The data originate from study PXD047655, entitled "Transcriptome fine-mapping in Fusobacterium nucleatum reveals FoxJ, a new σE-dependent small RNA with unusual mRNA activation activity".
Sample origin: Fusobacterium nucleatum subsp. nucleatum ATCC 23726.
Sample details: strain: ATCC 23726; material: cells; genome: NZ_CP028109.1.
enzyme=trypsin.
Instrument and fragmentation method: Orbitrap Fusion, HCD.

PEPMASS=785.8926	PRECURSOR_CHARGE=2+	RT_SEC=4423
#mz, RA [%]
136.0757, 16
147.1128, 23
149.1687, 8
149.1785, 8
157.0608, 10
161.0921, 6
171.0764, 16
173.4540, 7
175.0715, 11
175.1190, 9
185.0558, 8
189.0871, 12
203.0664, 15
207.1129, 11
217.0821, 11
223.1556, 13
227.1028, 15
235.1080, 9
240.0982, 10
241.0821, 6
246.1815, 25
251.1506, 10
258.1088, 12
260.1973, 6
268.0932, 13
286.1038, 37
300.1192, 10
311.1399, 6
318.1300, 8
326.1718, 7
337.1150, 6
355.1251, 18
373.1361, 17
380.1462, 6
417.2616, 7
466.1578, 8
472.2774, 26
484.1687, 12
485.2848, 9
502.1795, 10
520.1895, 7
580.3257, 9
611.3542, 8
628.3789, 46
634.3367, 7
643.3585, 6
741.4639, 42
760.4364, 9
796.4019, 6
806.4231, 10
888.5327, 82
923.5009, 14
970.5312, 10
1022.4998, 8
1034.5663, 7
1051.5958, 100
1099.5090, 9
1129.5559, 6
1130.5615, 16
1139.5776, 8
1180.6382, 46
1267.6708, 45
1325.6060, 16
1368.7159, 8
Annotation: {"Imm-Y": 136.0757, "y1": 147.1128, "ST-CO internal": 161.0921, "ST-H2O internal": 171.0764, "a2": 175.0715, "b2-H2O": 185.0558, "ST internal": 189.0871, "b2": 203.0664, "SE internal": 217.0821, "PE internal": 227.1028, "y2": 246.1815, "b3-H2O": 286.1038, "TSE-H2O internal": 300.1192, "YF internal": 311.1399, "TSE internal": 318.1300, "PEV internal": 326.1718, "b4-H2O": 373.1361, "SEY internal": 380.1462, "FIR internal": 417.2616, "y4": 472.2774, "b5-H2O": 502.1795, "b5": 520.1895, "YFIR internal": 580.3257, "y5-NH3": 611.3542, "y5": 628.3789, "y10++": 634.3367, "y6": 741.4639, "y7": 888.5327, "y8-NH3": 1034.5663, "y8": 1051.5958, "b9": 1099.5090, "y9": 1180.6382, "y10": 1267.6708, "b11": 1325.6060, "y11": 1368.7159}
Likeliest peptide: N[+0.9840]STSEYFIRPEVK
Estimated confidence: favoured
Alternative assignments: N[+0.9840]STSEYFLRPEVK (outside chance)
Neutral mass: 1569.771 Da